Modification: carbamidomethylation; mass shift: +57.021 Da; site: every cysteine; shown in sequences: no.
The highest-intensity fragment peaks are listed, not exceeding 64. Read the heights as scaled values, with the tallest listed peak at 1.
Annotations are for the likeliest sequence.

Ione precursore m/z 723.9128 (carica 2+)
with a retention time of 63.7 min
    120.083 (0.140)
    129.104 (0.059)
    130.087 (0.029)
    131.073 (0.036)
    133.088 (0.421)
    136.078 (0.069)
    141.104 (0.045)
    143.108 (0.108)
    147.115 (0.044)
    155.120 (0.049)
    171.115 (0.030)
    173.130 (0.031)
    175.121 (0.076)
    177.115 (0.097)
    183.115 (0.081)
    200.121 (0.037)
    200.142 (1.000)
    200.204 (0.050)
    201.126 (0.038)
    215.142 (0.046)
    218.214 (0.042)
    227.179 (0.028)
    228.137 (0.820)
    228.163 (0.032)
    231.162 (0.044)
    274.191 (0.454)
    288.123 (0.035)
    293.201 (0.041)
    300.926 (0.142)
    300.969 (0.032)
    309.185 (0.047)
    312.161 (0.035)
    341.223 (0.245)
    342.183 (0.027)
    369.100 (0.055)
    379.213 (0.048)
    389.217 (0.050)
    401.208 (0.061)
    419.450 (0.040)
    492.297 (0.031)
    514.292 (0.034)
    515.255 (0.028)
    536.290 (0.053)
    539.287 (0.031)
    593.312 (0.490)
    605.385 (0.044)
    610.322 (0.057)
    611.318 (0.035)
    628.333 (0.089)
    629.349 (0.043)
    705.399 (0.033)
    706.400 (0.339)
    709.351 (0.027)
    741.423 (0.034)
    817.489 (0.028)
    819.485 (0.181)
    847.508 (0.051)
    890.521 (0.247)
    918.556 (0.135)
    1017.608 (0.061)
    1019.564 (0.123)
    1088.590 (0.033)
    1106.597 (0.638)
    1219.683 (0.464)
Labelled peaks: {"F immonium": 120.083, "LG internal": 171.115, "IS-CO internal": 173.130, "y1": 175.121, "IS-H2O internal": 183.115, "a2": 200.142, "IS internal": 201.126, "II internal": 227.179, "b2": 228.137, "y2": 274.191, "SEA internal": 288.123, "b3": 341.223, "y3": 389.217, "ISEA internal": 401.208, "y4": 536.290, "b5-H2O": 539.287, "y5": 593.312, "b6-H2O": 610.322, "b6-NH3": 611.318, "b6": 628.333, "y6": 706.400, "b7": 741.423, "y7": 819.485, "y8": 890.521, "y9": 1019.564, "y10-H2O": 1088.590, "y10": 1106.597, "y11": 1219.683}
What it could be:
* NIISEAILGFDVR	very strong, 99%
PTMs: none; Theoretical neutral mass: 1445.7878 Da; Intensity explained: 73%; Protein: Enolase (eno, A0AAW9JYH5); Protein positions: 73-85; Taxon: Carnobacterium maltaromaticum; Peptide ends: one end was not made by the enzyme

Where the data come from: The sample: material: bacterial cells; medium: meat simulation medium; time: exponential growth phase. The digest was prepared with trypsin. The instrument in this experiment was Q Exactive HF-X; ions were fragmented by HCD.